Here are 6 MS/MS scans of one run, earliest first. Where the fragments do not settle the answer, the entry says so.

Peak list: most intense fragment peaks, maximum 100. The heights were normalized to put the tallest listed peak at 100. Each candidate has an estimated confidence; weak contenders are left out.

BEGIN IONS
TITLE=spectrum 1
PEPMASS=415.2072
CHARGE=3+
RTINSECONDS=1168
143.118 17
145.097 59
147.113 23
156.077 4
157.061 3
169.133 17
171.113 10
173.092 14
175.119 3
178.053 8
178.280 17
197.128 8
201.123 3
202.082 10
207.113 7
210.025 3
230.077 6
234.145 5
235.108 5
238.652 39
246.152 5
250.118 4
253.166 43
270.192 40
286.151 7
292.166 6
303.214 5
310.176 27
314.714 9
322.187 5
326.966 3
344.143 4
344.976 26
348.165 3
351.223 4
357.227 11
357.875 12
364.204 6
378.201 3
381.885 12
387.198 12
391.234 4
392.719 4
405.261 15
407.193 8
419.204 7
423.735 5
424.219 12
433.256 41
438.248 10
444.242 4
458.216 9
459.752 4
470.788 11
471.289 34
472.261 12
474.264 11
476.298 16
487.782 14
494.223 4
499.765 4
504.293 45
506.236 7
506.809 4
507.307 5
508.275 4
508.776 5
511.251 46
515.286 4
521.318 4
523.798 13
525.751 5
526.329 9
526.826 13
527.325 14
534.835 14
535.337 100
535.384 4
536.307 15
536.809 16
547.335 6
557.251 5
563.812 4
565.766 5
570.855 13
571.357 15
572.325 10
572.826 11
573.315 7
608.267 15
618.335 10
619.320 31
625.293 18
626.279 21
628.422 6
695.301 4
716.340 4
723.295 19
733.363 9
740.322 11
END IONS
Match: LRYANN(+0.98)SNYK, moderate; alternatively LRYAN(+0.98)NSNYK, very weak
Assignments (best match): [(147.113, "y1+"), (253.166, "b2-NH3+"), (270.192, "b2+"), (292.166, "y2-H2O+"), (310.176, "y2+"), (405.261, "a3+"), (407.193, "y3-NH3+"), (424.219, "y3+"), (433.256, "b3+"), (476.298, "a4+"), (494.223, "y4-NH3+"), (504.293, "b4+"), (511.251, "y4+"), (557.251, "y9-NH3++"), (565.766, "y9++"), (608.267, "y5-H2O+"), (618.335, "b5+"), (626.279, "y5+"), (716.340, "b6-NH3+"), (723.295, "y6-NH3+"), (733.363, "b6+"), (740.322, "y6+")]

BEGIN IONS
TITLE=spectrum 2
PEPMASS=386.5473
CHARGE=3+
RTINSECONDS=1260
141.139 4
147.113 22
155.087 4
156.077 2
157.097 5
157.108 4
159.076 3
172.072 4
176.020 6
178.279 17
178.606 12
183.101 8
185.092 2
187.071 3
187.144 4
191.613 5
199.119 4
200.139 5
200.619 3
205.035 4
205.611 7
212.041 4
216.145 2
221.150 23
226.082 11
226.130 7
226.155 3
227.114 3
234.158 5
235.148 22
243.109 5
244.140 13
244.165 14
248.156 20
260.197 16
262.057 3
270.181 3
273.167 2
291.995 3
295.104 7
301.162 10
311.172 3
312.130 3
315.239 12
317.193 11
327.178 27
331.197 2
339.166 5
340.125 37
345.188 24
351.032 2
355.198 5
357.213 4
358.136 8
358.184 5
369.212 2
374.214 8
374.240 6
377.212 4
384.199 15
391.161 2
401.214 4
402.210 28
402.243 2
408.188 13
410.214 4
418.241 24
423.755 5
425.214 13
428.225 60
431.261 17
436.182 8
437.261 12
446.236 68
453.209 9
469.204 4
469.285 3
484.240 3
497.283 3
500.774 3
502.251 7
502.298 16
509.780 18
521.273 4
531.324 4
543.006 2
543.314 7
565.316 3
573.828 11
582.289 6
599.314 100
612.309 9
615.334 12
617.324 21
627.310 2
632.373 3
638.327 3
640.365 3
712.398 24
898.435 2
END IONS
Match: RSTTLD(-18.01)AGNIK, strong
Formula: C48H84N16O17; Calculated mass: 1156.6200 Da; Mass error: +0.0 ppm
Assignments: [(147.113, "y1+"), (172.072, "GN internal"), (216.145, "a2+"), (226.082, "D(-18.01)AG internal"), (226.130, "b2-H2O+"), (227.114, "b2-NH3+"), (243.109, "AGN internal"), (244.140, "b2+"), (260.197, "y2+"), (317.193, "a3+"), (327.178, "b3-H2O+"), (339.166, "LD(-18.01)AG internal"), (340.125, "D(-18.01)AGN internal"), (345.188, "b3+"), (357.213, "y3-NH3+"), (374.240, "y3+"), (418.241, "a4+"), (428.225, "b4-H2O+"), (431.261, "y4+"), (446.236, "b4+"), (502.298, "y5+"), (582.289, "y6-NH3+"), (599.314, "y6+"), (638.327, "b6-H2O+"), (712.398, "y7+"), (898.435, "b9+")]

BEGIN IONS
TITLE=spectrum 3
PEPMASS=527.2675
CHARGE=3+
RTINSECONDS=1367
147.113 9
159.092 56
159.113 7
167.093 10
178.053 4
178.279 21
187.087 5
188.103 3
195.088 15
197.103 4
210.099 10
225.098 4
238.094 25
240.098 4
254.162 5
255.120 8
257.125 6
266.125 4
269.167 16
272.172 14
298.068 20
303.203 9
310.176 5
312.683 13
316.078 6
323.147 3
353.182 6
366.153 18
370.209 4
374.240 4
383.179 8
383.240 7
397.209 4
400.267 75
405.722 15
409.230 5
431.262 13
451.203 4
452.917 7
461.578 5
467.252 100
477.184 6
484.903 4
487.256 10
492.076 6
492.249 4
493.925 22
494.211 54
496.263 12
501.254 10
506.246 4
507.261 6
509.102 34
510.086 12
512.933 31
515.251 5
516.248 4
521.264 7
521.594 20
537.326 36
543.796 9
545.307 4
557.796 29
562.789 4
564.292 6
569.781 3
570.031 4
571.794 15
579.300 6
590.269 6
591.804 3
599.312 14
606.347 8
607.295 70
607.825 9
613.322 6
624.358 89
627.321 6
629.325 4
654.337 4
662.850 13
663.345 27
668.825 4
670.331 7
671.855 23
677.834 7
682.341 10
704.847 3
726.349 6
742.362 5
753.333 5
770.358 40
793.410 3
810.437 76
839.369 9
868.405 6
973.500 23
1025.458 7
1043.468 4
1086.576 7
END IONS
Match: (+43.01)-GHQQLYWSHPRK, strong
Formula: C71H102N24O18; Calculated mass: 1578.7804 Da; Mass error: +0.2 ppm
Assignments: [(147.113, "y1+"), (159.092, "imm W"), (197.103, "SH-CO internal"), (210.099, "a2+"), (225.098, "SH internal"), (238.094, "b2+"), (254.162, "PR internal"), (257.125, "QQ internal"), (266.125, "HQ internal"), (269.167, "y4++"), (312.683, "y5++"), (366.153, "b3+"), (370.209, "QQL internal"), (383.240, "y3-NH3+"), (397.209, "y6-NH3++"), (400.267, "y3+"), (405.722, "y6++"), (477.184, "b4-NH3+"), (487.256, "y7++"), (493.925, "y11+++"), (494.211, "b4+"), (521.264, "precursor-H2O+++"), (521.594, "precursor-NH3+++"), (537.326, "y4+"), (543.796, "y8++"), (579.300, "a5+"), (590.269, "b5-NH3+"), (599.312, "y9-NH3++"), (606.347, "y5-H2O+"), (607.295, "b5+"), (607.825, "y9++"), (624.358, "y5+"), (662.850, "y10-H2O++"), (663.345, "y10-NH3++"), (671.855, "y10++"), (742.362, "a6+"), (753.333, "b6-NH3+"), (770.358, "b6+"), (793.410, "y6-NH3+"), (810.437, "y6+"), (973.500, "y7+"), (1025.458, "b8-H2O+"), (1043.468, "b8+"), (1086.576, "y8+")]

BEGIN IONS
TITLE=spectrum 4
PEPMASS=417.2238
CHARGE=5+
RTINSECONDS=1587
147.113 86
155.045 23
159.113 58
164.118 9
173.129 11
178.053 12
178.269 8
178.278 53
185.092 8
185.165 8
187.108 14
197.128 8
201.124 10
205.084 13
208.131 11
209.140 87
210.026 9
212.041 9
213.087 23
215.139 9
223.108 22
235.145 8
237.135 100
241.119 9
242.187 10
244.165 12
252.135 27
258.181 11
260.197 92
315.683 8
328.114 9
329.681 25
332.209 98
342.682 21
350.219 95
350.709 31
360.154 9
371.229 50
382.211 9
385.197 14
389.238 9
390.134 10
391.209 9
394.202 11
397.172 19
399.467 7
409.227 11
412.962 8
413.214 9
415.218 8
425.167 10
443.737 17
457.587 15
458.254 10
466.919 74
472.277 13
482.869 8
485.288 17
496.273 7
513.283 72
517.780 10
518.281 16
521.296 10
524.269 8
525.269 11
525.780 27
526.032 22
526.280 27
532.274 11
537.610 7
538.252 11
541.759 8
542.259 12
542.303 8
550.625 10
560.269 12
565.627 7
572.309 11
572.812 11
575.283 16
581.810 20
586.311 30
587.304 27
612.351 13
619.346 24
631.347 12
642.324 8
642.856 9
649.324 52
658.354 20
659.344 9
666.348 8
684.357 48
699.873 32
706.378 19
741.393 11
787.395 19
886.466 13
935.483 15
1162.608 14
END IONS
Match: HVLYVEHRHLNPDT(-18.01)ELK, moderate; alternatively HVLYVEHRHLNPDTE(-18.01)LK, very weak; alternatively HVLYVEHRHLNPD(-18.01)TELK, very weak
Assignments (best match): [(147.113, "y1+"), (185.092, "PD-CO internal"), (209.140, "a2+"), (213.087, "PD internal"), (237.135, "b2+"), (242.187, "y2-H2O+"), (260.197, "y2+"), (328.114, "DT(-18.01)E internal"), (332.209, "b3-H2O+"), (342.682, "y6++"), (350.219, "b3+"), (371.229, "y3-H2O+"), (389.238, "y3+"), (391.209, "b9+++"), (425.167, "PDT(-18.01)E internal"), (466.919, "b11+++"), (472.277, "y4+"), (485.288, "a4+"), (513.283, "b4+"), (517.780, "b8++"), (521.296, "RHLN internal"), (537.610, "b13+++"), (538.252, "PDT(-18.01)EL internal"), (560.269, "EHRH internal"), (586.311, "b9++"), (587.304, "y5+"), (612.351, "b5+"), (642.856, "b10++"), (666.348, "y6-H2O+"), (684.357, "y6+"), (699.873, "b11++"), (741.393, "b6+")]

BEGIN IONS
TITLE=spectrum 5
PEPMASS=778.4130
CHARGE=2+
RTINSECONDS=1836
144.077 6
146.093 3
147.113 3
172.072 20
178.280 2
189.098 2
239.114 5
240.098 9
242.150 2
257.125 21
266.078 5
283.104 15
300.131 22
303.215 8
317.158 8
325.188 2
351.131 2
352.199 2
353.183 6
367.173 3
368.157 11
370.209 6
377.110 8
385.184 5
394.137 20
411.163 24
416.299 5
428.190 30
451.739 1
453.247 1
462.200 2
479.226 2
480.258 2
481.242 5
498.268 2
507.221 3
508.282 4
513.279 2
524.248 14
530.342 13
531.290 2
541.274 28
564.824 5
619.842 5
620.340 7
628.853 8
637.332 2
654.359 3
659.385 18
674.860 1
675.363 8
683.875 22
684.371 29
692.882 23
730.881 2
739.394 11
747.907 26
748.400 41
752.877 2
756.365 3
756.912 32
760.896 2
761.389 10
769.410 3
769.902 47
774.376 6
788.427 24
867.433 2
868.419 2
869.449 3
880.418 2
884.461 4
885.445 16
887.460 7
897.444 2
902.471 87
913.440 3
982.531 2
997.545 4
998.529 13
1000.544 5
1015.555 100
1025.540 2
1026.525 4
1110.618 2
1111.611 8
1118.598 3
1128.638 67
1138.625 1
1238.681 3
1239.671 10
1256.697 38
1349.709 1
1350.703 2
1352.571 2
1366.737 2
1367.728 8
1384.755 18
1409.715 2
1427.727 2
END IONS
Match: (+43.01)-QQQLLNEENLRK, moderate
Assignments: [(144.077, "a1+"), (147.113, "y1+"), (172.072, "b1+"), (242.150, "QL internal"), (257.125, "QQ internal"), (283.104, "b2-NH3+"), (300.131, "b2+"), (303.215, "y2+"), (370.209, "QQL internal"), (411.163, "b3-NH3+"), (416.299, "y3+"), (428.190, "b3+"), (451.739, "y7++"), (508.282, "y8++"), (513.279, "a4+"), (524.248, "b4-NH3+"), (530.342, "y4+"), (541.274, "b4+"), (564.824, "y9++"), (619.842, "y10-H2O++"), (620.340, "y10-NH3++"), (628.853, "y10++"), (637.332, "b5-NH3+"), (654.359, "b5+"), (659.385, "y5+"), (683.875, "y11-H2O++"), (684.371, "y11-NH3++"), (692.882, "y11++"), (769.410, "precursor-H2O++"), (769.902, "precursor-NH3++"), (788.427, "y6+"), (869.449, "a7+"), (880.418, "b7-NH3+"), (884.461, "y7-H2O+"), (885.445, "y7-NH3+"), (897.444, "b7+"), (902.471, "y7+"), (997.545, "y8-H2O+"), (998.529, "y8-NH3+"), (1015.555, "y8+"), (1111.611, "y9-NH3+"), (1128.638, "y9+"), (1238.681, "y10-H2O+"), (1239.671, "y10-NH3+"), (1256.697, "y10+"), (1366.737, "y11-H2O+"), (1367.728, "y11-NH3+"), (1384.755, "y11+"), (1409.715, "b11+")]

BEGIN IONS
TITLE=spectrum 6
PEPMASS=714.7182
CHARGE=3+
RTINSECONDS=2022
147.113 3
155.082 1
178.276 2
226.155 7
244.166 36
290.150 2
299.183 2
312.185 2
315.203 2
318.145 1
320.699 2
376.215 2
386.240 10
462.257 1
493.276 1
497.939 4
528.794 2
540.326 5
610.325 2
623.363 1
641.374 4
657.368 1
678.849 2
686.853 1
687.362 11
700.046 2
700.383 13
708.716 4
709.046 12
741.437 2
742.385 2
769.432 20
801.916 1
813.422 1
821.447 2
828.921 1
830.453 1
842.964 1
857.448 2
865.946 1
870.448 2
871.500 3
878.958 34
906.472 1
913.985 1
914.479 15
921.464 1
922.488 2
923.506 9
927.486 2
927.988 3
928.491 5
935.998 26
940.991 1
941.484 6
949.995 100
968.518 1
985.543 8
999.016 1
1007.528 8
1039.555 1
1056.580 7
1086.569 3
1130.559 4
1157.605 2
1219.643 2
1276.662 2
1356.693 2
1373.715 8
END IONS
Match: (+43.01)-VRIQTQPGYANTLRDAAPK, strong
Formula: C92H152N30O29; Calculated mass: 2141.1341 Da; Mass error: -0.6 ppm
Assignments: [(147.113, "y1+"), (155.082, "PG internal"), (226.155, "y2-H2O+"), (244.166, "y2+"), (299.183, "b2+"), (312.185, "b5-H2O++"), (315.203, "y3+"), (318.145, "PGY internal"), (376.215, "b6-H2O++"), (386.240, "y4+"), (462.257, "b8++"), (493.276, "y9++"), (528.794, "y10++"), (540.326, "b4+"), (610.325, "y11++"), (623.363, "b5-H2O+"), (641.374, "b5+"), (657.368, "y6+"), (678.849, "y13-NH3++"), (686.853, "b12++"), (687.362, "y13++"), (708.716, "precursor-H2O+++"), (709.046, "precursor-NH3+++"), (741.437, "a6+"), (742.385, "y14-H2O++"), (769.432, "b6+"), (801.916, "y15++"), (821.447, "b14++"), (865.946, "y16++"), (870.448, "b15-NH3++"), (871.500, "y8+"), (878.958, "b15++"), (906.472, "b8-NH3+"), (914.479, "b16++"), (922.488, "y17++"), (923.506, "b8+"), (940.991, "b17-H2O++"), (941.484, "b17-NH3++"), (949.995, "b17++"), (968.518, "y9-NH3+"), (985.543, "y9+"), (1039.555, "y10-NH3+"), (1056.580, "y10+"), (1086.569, "b9+"), (1157.605, "b10+"), (1219.643, "y11+"), (1276.662, "y12+"), (1356.693, "y13-NH3+"), (1373.715, "y13+")]

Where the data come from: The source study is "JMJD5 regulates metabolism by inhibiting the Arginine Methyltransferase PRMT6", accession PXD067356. Organisms in this study: Homo sapiens and Mus musculus. Conditions of this sample: genotype: JMJD5 wild type. Digest: trypsin. Spectra from Orbitrap Fusion Lumos, fragmentation method HCD.